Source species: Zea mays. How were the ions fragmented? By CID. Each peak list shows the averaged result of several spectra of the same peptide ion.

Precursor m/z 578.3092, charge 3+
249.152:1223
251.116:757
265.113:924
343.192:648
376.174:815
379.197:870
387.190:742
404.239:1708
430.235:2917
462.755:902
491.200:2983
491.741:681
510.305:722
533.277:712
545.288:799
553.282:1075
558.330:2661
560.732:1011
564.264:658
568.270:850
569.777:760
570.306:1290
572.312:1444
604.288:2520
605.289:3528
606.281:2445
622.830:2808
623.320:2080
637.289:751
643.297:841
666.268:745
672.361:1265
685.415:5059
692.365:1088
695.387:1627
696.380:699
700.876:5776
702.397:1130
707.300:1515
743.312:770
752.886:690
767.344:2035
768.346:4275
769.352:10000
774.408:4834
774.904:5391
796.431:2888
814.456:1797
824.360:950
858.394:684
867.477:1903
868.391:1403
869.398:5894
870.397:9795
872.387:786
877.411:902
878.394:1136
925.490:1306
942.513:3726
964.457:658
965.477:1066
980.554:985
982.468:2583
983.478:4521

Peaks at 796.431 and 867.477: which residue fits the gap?
With a residue mass of 71.037, alanine (A) matches the gap of 71.046.

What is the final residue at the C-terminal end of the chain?
It is arginine (R).

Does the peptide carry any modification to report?
No, there is none to report.

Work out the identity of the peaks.
b13^2 = 700.876, y14^2 M+1 = 774.904, y14^2 = 774.408, y4 = 430.235, y7 = 796.431, y11^2 = 622.830, y5 = 558.330, y11^2 M+1 = 623.320, y8 = 867.477, y6 = 695.387, y10^2 = 572.312, y12^2 = 672.361, b13-17^2 = 692.365, y9 = 980.554, y6 M+1 = 696.380

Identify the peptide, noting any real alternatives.
GQFGVTYLATHKPTGR
Reliability: 99%

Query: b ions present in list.
b13.

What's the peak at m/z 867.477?
The peak at m/z 867.477 comes from y8, that is, the last 8 residues (ATHKPTGR), charge 1+.